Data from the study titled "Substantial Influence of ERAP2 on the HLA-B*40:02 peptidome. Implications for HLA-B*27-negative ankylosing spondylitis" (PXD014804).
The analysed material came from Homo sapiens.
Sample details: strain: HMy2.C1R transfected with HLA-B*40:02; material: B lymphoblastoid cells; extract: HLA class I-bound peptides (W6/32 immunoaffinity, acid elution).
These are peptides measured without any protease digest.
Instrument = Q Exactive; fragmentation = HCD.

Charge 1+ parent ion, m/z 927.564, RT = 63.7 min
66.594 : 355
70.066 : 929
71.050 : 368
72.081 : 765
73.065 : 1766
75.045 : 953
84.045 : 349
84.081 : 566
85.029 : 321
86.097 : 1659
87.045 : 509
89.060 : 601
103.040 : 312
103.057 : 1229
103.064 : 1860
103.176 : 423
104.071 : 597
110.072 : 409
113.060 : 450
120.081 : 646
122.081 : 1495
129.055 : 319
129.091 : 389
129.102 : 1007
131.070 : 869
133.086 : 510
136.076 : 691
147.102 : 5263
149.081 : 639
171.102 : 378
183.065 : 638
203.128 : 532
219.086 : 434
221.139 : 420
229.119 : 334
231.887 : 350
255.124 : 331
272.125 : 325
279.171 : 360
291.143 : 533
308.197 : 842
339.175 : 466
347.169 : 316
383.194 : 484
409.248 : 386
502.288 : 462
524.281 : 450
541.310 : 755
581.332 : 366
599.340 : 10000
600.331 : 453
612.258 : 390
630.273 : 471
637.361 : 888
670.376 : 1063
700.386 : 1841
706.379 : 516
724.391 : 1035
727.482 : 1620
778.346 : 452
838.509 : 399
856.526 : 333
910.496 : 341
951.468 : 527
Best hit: AEAIRILAA
Match probability: 0.90
Modifications: none
Calculated monoisotopic mass: 926.5549 Da
Intensity explained: 11%
Protein match: Stomatin-like protein 2, mitochondrial (STOML2, Q9UJZ1)
Species: Homo sapiens
Observed mass: 926.557 Da
Order not shown by the fragments: I4-R5, I6-A8
Assigned peaks: [(727.482, "y7"), (856.526, "y8 +E"), (272.125, "b3 +AEA"), (541.310, "b5 +IR"), (838.509, "b8 +ILA"), (524.281, "b5-17"), (84.045, "immonium E-18"), (86.097, "immonium L/I")]